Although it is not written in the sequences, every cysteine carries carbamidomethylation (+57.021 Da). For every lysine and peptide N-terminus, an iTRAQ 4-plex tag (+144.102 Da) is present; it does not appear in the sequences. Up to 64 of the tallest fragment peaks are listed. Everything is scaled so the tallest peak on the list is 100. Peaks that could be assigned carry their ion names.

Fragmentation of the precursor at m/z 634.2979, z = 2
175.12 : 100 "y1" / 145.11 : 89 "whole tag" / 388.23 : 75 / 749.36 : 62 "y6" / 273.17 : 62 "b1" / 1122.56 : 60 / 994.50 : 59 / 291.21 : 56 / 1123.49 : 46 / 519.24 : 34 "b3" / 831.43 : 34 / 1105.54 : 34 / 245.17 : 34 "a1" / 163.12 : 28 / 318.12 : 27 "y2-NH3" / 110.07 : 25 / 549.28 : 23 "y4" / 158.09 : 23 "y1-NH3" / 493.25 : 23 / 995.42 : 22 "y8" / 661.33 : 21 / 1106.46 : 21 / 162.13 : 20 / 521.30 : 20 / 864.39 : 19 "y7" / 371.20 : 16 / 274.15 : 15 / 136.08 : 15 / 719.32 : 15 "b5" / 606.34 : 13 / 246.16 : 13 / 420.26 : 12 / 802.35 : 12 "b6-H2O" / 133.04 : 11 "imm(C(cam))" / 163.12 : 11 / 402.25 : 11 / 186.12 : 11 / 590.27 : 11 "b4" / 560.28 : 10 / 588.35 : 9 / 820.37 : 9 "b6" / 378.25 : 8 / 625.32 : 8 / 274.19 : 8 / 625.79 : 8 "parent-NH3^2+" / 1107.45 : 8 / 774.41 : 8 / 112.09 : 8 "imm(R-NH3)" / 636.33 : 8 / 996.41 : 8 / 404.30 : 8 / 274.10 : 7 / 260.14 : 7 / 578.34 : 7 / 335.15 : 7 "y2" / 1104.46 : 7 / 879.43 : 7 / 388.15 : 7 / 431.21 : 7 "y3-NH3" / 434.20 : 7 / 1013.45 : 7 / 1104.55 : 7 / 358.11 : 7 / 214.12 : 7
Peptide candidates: {"QMDAETLCR": "99%"}
Modified residues: only the fixed ones; Calculated mass: 1266.5818 Da; Error: -0.5 ppm; Cleavages seen: 8 of 8; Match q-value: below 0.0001; From protein: High affinity cAMP-specific and IBMX-insensitive 3',5'-cyclic phosphodiesterase 8A (Pde8a, O88502); Protein positions: 133-141; Precursor neutral mass: 1266.581 Da; Residues the ladder does not order: none

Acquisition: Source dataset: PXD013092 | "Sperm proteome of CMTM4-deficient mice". Species: Mus musculus. Conditions of this sample: material: sperm; itraq mix: Cmtm4 knockout and wild type. Digest: trypsin. The instrument used was Q Exactive.